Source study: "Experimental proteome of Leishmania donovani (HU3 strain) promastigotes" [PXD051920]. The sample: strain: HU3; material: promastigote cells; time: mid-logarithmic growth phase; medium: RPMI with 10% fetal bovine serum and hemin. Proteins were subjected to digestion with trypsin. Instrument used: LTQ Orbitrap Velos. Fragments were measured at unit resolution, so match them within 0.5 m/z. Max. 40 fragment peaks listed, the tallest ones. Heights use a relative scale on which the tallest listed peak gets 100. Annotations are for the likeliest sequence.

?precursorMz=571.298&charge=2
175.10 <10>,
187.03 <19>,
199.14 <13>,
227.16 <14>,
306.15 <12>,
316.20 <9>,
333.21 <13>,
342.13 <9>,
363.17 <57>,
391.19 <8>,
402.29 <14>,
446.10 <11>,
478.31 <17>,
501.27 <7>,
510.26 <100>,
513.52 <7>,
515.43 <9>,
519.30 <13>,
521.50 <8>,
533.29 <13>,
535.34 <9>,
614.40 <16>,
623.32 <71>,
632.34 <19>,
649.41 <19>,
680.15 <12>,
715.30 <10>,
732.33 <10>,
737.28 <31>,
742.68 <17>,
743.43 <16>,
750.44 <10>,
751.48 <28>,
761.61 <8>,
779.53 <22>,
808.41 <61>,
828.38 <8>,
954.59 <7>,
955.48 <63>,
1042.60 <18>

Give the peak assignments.
y1 +R at 175.10, y3 +GM at 363.17, y4 +F at 510.26, y5 +L at 623.32, y6 +Q at 751.48, y7 +G at 808.41, y8 +F at 955.48, y8++ at 478.31, y9 +S at 1042.60, b2 +VS at 187.03, b4 +FG at 391.19, b5 +Q at 519.30, b6 +L at 632.34, b7 +F at 779.53, b3-H2O at 316.20, b5-H2O at 501.27, b6-H2O at 614.40, y2 or a3 at 306.15

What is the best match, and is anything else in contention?
VSFGQLFGMR - 99%

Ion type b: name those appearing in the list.
b2, b4, b5, b6 and b7.